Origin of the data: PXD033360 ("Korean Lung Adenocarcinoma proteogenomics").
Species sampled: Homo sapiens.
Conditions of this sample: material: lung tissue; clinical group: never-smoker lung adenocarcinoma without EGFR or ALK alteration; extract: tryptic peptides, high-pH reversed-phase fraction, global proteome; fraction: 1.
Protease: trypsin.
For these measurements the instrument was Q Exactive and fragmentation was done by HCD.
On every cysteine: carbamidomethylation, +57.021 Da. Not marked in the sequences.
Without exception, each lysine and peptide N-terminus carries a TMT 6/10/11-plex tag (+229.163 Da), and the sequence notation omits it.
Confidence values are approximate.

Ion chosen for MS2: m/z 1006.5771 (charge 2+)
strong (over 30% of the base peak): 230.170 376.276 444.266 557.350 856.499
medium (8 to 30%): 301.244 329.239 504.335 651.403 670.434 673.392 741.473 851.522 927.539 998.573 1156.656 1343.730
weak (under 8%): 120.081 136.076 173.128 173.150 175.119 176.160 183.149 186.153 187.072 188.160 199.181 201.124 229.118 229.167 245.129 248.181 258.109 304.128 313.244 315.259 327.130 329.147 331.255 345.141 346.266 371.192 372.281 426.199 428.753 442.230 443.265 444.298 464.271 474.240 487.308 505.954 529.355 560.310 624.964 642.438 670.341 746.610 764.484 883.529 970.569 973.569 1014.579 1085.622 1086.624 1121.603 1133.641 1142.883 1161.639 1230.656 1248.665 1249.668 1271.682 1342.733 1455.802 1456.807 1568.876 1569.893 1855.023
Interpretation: VDIIADAAYSIFQK (99%)
PTMs: only the fixed ones; Molecular formula: C88[13C]8H152N18[15N]2O26; Precursor error: +0.0 ppm; Intensity explained: 85%; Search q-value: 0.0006; From protein: Hydroxysteroid dehydrogenase-like protein 2 (HSDL2, Q6YN16); Residues: 221-234; Observed mass: 2011.140 Da; Order taken from the database: none
What each peak is: b2 = 444.266, intact tag = 230.170, b6 = 856.499, b3 = 557.350, y1 = 376.276, y3 = 651.403, b4 = 670.434, b8 = 998.573, b7 = 927.539, y2 = 504.335, a1 = 301.244, b1 = 329.239, y5 = 851.522, b5 = 741.473, y8 = 1156.656, b11-H2O = 1343.730, y4 = 764.484, y10 = 1342.733, y6 = 1014.579, b9 = 1161.639, internal ADA = 258.109, y7 isotope = 1086.624, imm. Y = 136.076, y7 = 1085.622, a4 = 642.438, b10-H2O = 1230.656, imm. F = 120.081, y11 isotope = 1456.807, a3 = 529.355, y9 = 1271.682, y11 = 1455.802, b10 = 1248.665, a9 = 1133.641, y12 = 1568.876, internal DI = 229.118, y2-NH3 = 487.308, internal IADA = 371.192, internal ADAA = 329.147, internal AD = 187.072, internal SI = 201.124, internal SI-CO = 173.128